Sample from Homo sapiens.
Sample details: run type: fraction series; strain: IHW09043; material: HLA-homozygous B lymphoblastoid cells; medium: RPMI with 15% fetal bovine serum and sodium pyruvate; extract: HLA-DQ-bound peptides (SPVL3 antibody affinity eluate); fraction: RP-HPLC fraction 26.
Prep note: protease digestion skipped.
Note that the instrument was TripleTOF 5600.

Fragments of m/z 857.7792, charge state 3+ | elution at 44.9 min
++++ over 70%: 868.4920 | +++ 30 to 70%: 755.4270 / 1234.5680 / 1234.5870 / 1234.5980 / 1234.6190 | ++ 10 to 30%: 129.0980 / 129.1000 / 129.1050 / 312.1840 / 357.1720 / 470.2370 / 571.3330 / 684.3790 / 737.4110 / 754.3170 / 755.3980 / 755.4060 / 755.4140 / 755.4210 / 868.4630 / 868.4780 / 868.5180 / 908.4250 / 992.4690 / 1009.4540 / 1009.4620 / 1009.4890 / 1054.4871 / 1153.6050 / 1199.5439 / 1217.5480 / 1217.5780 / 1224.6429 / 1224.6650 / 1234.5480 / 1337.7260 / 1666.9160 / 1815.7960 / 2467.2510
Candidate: TPLLMQALPMGALPQGPMQNATKY
Confidence: 0.90
Could also be: none found
Elemental formula: C114H187N29O32S3 | Mass error: +3.8 ppm | Matched intensity: 30% | Source protein: HLA class II histocompatibility antigen gamma chain (CD74, P04233) | Position in protein: 111-134 | Observed mass: 2570.316 Da
Ions assigned: 684.38 is b6, 737.41 is b7-H2O, 755.41 is b7, 868.49 is b8, 1009.49 is y9, 1153.61 is b11, 1217.55 is y11-NH3, 1224.64 is b12, 1234.59 is y11, 1337.73 is b13